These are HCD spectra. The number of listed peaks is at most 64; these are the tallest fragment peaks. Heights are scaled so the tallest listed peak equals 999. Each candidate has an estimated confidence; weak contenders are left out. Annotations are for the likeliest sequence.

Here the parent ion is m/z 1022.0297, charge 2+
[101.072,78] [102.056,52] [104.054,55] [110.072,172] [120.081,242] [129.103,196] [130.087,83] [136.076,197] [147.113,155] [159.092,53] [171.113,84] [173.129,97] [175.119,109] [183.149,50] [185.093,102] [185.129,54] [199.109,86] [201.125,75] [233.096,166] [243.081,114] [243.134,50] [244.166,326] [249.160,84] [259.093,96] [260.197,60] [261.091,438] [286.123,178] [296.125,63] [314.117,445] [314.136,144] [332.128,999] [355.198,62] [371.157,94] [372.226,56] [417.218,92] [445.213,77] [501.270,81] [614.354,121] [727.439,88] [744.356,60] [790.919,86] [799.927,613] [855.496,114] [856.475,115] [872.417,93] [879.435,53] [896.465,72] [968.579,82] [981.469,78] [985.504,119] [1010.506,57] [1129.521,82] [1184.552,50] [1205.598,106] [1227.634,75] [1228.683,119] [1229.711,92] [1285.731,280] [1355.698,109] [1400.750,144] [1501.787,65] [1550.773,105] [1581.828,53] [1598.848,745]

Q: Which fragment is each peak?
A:
147.113: y(1)+ +K
244.166: y(2)+ +P
372.226: y(3)+ +Q
501.270: y(4)+ +E
614.354: y(5)+ +L
727.439: y(6)+ +I
855.496: y(7)+ +Q
968.579: y(8)+ +L
1285.731: y(11)+ +GPY
1400.750: y(12)+ +D
1501.787: y(13)+ +T
1598.848: y(14)+ +P
799.927: y(14)++
856.475: y(15)++ +L
261.091: b(2)+ +Q[+0.9840]M
332.128: b(3)+ +A
445.213: b(4)+ +L
129.103: y(1)-H2O+
130.087: y(1)-NH3+
355.198: y(3)-NH3+
1581.828: y(14)-NH3+
790.919: y(14)-H2O++
243.081: b(2)-H2O+
314.117: b(3)-H2O+
102.056: a(1)+
233.096: a(2)+
417.218: a(4)+
171.113: internal PT-CO
185.129: internal AL
199.109: internal PT
243.134: internal LE
296.125: internal PTD-H2O
314.136: internal PTD
371.157: internal PTDG
101.072: Q immonium
104.054: M immonium
136.076: Y immonium

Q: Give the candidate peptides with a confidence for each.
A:
#1 Q[+0.9840]MALPTDGPYLQILEQPK [confident]